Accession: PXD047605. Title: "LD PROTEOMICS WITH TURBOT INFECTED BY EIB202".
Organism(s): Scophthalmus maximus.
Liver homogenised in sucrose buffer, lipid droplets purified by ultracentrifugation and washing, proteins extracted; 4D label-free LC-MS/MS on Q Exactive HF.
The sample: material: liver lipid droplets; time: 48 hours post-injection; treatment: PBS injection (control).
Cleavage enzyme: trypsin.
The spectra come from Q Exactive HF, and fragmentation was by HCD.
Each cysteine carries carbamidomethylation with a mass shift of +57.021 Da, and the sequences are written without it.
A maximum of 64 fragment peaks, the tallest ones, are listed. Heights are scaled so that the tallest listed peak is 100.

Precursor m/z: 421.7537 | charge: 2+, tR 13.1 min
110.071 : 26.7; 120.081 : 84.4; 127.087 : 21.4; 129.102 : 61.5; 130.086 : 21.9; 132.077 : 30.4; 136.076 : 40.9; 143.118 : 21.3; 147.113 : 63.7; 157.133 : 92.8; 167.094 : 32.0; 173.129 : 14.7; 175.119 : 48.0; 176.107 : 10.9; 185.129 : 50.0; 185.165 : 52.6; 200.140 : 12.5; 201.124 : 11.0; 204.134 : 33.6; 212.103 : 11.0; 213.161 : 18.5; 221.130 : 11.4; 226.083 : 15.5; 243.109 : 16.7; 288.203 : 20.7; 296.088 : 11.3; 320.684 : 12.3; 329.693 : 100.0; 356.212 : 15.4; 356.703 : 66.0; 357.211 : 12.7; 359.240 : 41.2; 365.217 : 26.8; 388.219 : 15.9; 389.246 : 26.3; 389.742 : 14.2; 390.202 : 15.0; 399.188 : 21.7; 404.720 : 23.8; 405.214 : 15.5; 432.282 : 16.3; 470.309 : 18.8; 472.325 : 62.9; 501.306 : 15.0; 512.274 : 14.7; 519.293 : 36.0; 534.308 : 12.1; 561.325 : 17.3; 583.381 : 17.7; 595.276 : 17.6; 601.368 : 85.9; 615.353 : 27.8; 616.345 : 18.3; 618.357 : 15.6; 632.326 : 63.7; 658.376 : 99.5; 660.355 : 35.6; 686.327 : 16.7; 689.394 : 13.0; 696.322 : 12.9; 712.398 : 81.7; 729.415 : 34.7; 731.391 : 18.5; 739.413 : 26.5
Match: IAPETAIK - strong, 95%
PTMs: none | Mass error: +2.3 ppm | Share of listed intensity explained: 30% | Cleavages seen: 6 of 7 | Residues whose order the peaks leave open: A6-I7
What each peak is: 147.11 y1, 432.28 y4, 561.33 y5, 658.38 y6, 329.69 y6²⁺, 729.42 y7, 185.13 b2, 512.27 b5, 129.10 y1-H2O, 130.09 y1-NH3, 320.68 y6-H2O²⁺, 157.13 a2, 399.19 int. APET